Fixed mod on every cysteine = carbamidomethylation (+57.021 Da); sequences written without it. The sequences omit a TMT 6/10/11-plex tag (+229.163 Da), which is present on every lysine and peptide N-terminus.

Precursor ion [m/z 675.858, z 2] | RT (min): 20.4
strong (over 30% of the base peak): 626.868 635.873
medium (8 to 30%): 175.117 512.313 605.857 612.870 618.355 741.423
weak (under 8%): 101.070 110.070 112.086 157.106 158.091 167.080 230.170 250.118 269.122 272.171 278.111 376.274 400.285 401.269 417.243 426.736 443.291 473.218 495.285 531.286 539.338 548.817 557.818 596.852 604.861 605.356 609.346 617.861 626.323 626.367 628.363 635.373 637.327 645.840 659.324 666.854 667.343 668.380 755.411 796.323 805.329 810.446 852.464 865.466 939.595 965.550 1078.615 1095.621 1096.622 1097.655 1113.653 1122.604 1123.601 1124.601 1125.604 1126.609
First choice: GRS(ph)PINLER
Confidence: almost certain, 99%
Modifications: phosphorylation on S3 | Monoisotopic mass: 1349.7020 Da | Bond coverage: 5 of 8 | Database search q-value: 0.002 | Observed mass: 1349.701 Da | Stretches of unproven order: G1-R2, P4-I5, L7-E8
Peak assignments: 626.868: prec-H3PO4 2+; 175.117: y1; 741.423: y6; 512.313: b3-H3PO4; 667.343: prec-NH3 2+; 230.170: intact tag; 112.086: imm(R-NH3); 443.291: b2; 810.446: y7-H3PO4; 1078.615: b8-H3PO4; 666.854: prec-H2O 2+; 531.286: y4; 157.106: y1-H2O; 158.091: y1-NH3; 417.243: y3

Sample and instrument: Material from Danio rerio was analysed. Liver lysis in 8 M urea, trypsin digestion, TMT labelling and pooling, high-pH reverse-phase fractionation into 6 fractions, IMAC phosphopeptide enrichment; nanoLC (EASY-nLC 1000) Q Exactive Plus DDA, HCD. Protease for the digest: trypsin. Peptides were fragmented with HCD and the spectra were recorded on Q Exactive Plus.